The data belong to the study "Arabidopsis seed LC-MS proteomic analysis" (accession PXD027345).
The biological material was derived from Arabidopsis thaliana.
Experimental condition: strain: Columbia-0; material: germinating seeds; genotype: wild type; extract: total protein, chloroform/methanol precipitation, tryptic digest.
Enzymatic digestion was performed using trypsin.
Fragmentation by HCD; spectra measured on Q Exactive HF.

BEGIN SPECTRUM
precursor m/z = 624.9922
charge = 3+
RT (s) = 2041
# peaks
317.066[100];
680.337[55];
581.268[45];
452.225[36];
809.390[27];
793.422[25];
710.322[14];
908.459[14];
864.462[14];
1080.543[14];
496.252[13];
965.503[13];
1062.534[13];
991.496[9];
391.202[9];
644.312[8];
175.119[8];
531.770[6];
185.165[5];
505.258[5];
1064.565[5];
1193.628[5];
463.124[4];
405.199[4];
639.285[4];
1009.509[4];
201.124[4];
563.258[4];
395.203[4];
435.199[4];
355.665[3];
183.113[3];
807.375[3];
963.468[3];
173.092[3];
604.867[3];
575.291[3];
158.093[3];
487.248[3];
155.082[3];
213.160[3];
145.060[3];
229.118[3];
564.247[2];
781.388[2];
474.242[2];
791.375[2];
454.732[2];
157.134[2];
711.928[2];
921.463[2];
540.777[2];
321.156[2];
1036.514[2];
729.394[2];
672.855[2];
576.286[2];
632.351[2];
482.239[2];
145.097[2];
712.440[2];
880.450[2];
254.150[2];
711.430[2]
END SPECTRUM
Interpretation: SGSQAAHAVVTAIVEGGYR
How sure: 0.99
Other possibilities: none in contention
PTMs: none
Chemical formula: C80H129N25O27
Calculated mass: 1871.9490 Da
Precursor mass error: +3.1 ppm
Share of listed intensity explained: 70%
Residues the ladder does not order: S1-G2, S3-H7, G17-Y18
Labelled peaks:
175.119  y1
395.203  y3
452.225  y4
581.268  y5
680.337  y6
793.422  y7
864.462  y8
965.503  y9
1064.565  y10
145.060  b2
639.285  b7
710.322  b8
355.665  b8^2
809.390  b9
405.199  b9^2
908.459  b10
454.732  b10^2
1009.509  b11
505.258  b11^2
1080.543  b12
540.777  b12^2
1193.628  b13
158.093  y1-NH3
321.156  y2-NH3
435.199  y4-NH3
563.258  y5-H2O
564.247  y5-NH3
791.375  b9-H2O
991.496  b11-H2O
496.252  b11-H2O^2
1062.534  b12-H2O
531.770  b12-H2O^2
145.097  TA-CO internal
155.082  TA-H2O internal
173.092  TA internal
183.113  VT-H2O internal
185.165  IV-CO internal
201.124  VT internal
213.160  IV internal
229.118  VE internal